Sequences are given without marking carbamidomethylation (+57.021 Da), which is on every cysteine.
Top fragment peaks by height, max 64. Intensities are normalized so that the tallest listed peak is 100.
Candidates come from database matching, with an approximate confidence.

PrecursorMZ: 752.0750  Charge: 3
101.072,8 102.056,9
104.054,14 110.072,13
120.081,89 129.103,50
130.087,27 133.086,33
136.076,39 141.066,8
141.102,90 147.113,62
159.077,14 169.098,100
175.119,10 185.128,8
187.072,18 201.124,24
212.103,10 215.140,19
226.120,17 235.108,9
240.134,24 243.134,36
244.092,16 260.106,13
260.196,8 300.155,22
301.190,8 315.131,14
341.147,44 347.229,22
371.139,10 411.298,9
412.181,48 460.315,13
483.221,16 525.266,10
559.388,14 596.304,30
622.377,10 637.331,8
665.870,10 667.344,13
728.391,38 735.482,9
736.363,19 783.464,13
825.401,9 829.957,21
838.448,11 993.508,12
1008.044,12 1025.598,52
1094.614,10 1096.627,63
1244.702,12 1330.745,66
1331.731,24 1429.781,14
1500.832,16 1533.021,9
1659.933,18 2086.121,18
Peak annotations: 147.113 [y1 +K] | 260.196 [y2 +L] | 347.229 [y3 +S] | 460.315 [y4 +L] | 559.388 [y5 +V] | 1025.598 [y9] | 1096.627 [y10 +A] | 1330.745 [y12 +SF] | 665.870 [y12++] | 1429.781 [y13 +V] | 1500.832 [y14 +A] | 829.957 [y16++ +AS] | 1008.044 [y20++] | 2086.121 [y21 +A] | 728.391 [y22+++ +P] | 169.098 [b2 +AP] | 240.134 [b3 +A] | 412.181 [b5 +GD] | 483.221 [b6 +A] | 596.304 [b7 +I] | 667.344 [b8 +A] | 825.401 [b10 +SA] | 129.103 [y1-H2O] | 130.087 [y1-NH3] | 736.363 [b9-H2O] | 993.508 [b12-H2O] | 141.102 [a2] | 141.066 [internal AS-H2O] | 159.077 [internal AS] | 185.128 [internal AI] | 187.072 [internal DA] | 201.124 [internal LS] | 226.120 [internal PAG] | 235.108 [internal SF] | 244.092 [internal AGD] | 300.155 [internal DAI] | 315.131 [internal AGDA] | 341.147 [internal PAGD] | 525.266 [internal PAGDAI] | 102.056 [imm. E] | 110.072 [imm. H] | 120.081 [imm. F]
Rank 1: APAGDAIASAVSFASEHIVLSLK [high]
Modified residues: none; Monoisotopic mass: 2253.2005 Da; Matched intensity: 78%; Protein match: Anaphase-promoting complex subunit 4-like WD40 domain-containing protein (Tb05.27M3.360, Q57Z67); Protein positions: 379-401; Order taken from the database: G4-D5, S12-F13, S15-I18

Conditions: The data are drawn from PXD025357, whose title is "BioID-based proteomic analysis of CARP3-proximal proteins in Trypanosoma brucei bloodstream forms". Organism of origin: Trypanosoma brucei. The sample: material: cells; time: bloodstream form. The proteins underwent trypsin digestion. The spectra were recorded on Q Exactive. The peak lists were processed by MaxQuant, which moves fragments of known charge to their 1+ m/z.